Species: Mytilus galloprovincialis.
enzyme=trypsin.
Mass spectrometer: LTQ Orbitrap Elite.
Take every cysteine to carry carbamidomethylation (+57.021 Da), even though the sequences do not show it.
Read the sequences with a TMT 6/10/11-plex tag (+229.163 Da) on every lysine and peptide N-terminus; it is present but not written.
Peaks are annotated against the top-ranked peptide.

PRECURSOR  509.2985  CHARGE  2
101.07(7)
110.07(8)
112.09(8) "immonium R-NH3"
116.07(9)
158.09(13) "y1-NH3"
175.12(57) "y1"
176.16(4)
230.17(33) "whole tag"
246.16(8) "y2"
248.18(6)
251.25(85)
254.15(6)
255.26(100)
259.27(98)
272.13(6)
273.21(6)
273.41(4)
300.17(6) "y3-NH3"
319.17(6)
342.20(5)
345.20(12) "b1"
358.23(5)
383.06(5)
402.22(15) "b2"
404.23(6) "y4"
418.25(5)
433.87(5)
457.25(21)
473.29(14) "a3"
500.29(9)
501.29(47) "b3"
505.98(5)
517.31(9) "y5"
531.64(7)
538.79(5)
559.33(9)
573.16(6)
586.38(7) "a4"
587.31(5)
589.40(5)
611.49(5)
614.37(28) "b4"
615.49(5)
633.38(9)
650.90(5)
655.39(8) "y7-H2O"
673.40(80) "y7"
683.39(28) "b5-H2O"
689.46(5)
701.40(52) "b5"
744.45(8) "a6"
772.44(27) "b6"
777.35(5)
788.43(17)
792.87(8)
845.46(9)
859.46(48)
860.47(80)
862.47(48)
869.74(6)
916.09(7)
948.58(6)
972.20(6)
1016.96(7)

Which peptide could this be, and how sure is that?
#1 DGVLSAAR, probability 99%